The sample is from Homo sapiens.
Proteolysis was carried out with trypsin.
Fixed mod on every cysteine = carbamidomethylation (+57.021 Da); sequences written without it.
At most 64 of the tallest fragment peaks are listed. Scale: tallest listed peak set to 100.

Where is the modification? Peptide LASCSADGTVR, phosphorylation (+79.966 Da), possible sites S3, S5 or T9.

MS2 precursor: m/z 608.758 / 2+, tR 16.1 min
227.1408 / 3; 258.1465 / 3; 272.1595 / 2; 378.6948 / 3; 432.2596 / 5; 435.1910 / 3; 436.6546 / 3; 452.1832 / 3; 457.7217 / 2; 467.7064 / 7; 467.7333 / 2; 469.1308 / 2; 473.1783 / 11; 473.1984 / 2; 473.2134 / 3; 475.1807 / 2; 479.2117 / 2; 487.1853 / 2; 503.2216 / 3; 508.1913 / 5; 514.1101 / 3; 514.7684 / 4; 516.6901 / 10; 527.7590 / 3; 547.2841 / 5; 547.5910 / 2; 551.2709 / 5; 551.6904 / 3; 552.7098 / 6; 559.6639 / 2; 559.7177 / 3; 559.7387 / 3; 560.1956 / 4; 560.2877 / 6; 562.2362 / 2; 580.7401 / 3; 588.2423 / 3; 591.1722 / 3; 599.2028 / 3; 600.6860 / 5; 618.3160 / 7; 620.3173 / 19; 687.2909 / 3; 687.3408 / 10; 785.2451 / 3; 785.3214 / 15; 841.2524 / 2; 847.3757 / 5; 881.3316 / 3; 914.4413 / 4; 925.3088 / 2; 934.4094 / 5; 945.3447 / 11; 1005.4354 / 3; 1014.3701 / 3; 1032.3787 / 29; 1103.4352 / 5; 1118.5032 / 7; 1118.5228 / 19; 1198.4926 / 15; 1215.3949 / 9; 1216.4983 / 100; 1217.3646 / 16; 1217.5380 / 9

The peptide is LASCS(ph)ADGTVR; the site is S5. S5 accounts for y8^2+ at 473.1783, y7 at 785.3214 and y8 at 945.3447, which S3 cannot do. For y4 at 432.2596, y5 at 547.2841 and y6 at 618.3160, S5 gives a match and placement on T9 gives none.

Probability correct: 99%
Ion assignments:
432.26,y4
547.28,y5
618.32,y6
785.32,y7
945.34,y8
473.18,y8^2+
1032.38,y9
516.69,y9^2+
1103.44,y10
272.16,b3
785.25,b7
687.34,y7-H3PO4
847.38,y8-H3PO4
934.41,y9-H3PO4
1014.37,y9-H2O
467.71,y9-H3PO4^2+
508.19,y9-NH3^2+
1005.44,y10-H3PO4
503.22,y10-H3PO4^2+
925.31,b9-H2O
1216.50,precursor
258.15,int. GTV